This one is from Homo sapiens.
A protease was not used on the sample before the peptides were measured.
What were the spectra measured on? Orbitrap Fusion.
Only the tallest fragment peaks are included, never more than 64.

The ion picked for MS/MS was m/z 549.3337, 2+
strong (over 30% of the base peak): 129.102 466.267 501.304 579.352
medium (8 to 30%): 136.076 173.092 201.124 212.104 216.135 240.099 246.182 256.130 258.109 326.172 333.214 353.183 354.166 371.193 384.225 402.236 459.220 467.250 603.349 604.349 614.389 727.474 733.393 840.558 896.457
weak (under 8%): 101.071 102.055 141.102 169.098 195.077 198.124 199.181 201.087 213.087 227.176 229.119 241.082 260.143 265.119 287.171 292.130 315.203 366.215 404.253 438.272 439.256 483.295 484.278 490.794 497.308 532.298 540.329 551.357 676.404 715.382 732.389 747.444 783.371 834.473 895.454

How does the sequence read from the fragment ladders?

Given a precursor m/z of 549.3337 and a charge of 2+, the neutral mass equals 1096.653 Da.

y ions, from the C-terminus, starting at water plus a proton (19.018):
y2 246.182: +227.164 = perhaps K + V (order unknown)
y3 333.214: +87.032 = S
y4 404.253: +71.039 = A
y5 501.304: +97.051 = P
y6 614.389: +113.085 = L/I
y7 727.474: +113.085 = L/I
y8 840.558: +113.084 = L/I
End of the y ladder to MH+: 257.10 = perhaps A + W, or E + Q (order unknown)

b series read N-terminus first; origin at a proton (1.007):
b2 258.109: +257.102 = perhaps A + W, or E + Q (order unknown)
b3 371.193: +113.084 = L/I
b4 484.278: +113.085 = L/I

These steps get as far as <gap 257.102>LLLPAS<gap 227.164>, leaving the gaps open. Any L could be I.

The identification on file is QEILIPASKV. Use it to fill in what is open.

257.102 Da is QE, whose residues add up to 257.101.
227.164 Da is KV, whose residues add up to 227.163.
Its calculated mass is 1096.649 Da, and the precursor gives 1096.653.

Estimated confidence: very strong
Fragment ions: 101.071 is a1; 102.055 is imm E; 141.102 is int(PA-28); 169.098 is int(PA); 198.124 is int(SK-18); 199.181 is int(IL-28); 216.135 is int(SK); 227.176 is int(IL); 240.099 is b2-18; 241.082 is b2-17; 246.182 is y2; 256.130 is int(PAS); 258.109 is b2; 287.171 is int(ASK); 315.203 is y3-18; 333.214 is y3; 353.183 is b3-18; 354.166 is b3-17; 371.193 is b3; 384.225 is int(PASK); 404.253 is y4; 466.267 is b4-18; 467.250 is b4-17; 483.295 is y5-18; 484.278 is b4; 490.794 is b9^2; 501.304 is y5; 540.329 is p-18^2; 579.352 is b5-18; 614.389 is y6; 676.404 is b6-18; 727.474 is y7; 747.444 is b7-18; 834.473 is b8-18; 840.558 is y8